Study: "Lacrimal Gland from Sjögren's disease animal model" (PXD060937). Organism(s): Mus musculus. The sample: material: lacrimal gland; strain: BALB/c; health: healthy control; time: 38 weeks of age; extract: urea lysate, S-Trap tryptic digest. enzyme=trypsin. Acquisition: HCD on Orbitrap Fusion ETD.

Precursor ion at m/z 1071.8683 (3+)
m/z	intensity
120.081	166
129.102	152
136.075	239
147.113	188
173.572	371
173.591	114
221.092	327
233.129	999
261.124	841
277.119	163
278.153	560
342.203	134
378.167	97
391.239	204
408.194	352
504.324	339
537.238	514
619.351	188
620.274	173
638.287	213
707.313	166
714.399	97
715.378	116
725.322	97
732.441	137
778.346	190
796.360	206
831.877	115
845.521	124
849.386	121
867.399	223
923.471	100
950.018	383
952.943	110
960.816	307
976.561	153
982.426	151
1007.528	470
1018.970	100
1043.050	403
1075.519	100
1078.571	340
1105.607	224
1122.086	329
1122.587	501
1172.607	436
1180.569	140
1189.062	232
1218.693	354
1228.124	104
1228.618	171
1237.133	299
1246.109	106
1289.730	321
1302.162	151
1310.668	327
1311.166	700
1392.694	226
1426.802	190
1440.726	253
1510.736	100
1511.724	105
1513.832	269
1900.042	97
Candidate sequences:
- YGIPYFETSAAN(+0.98)GTNISHAIEMLLDLIMK, 0.98
Modified residues: deamidation on N12
Elemental formula: C145H225N33O45S2
Monoisotopic mass: 3212.5774 Da
Precursor mass error: +1.8 ppm
Matched intensity: 72%
Bonds covered: 23 of 28
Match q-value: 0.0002
From protein: Ras-related protein Rab-27A (Rab27a, Q9ERI2)
Location: 155-183
Measured neutral mass: 3212.583 Da
Stretches of unproven order: Y1-G2, P4-Y5, G13-I16
Labelled peaks: Imm-F 120.081; y1-H2O 129.102; Imm-Y 136.075; y1 147.113; b2 221.092; y2-NH3 261.124; int FE 277.119; y2 278.153; int LLD 342.203; int FET 378.167; y3 391.239; int PYF 408.194; y4 504.324; int PYFE 537.238; y5 619.351; int PYFET 638.287; int PYFETS 725.322; y6 732.441; y7 845.521; y17++ 950.018; y26+++ 960.816; y8 976.561; y18++ 1007.528; y19++ 1043.050; y20++ 1078.571; y9 1105.607; y21++ 1122.086; y21++ 13C 1122.587; y22++ 1172.607; y10 1218.693; y23-H2O++ 1228.124; y23-NH3++ 1228.618; y23++ 1237.133; y11 1289.730; y24-NH3++ 1302.162; y24++ 1310.668; y24++ 13C 1311.166; y12 1426.802; y26++ 1440.726; y13 1513.832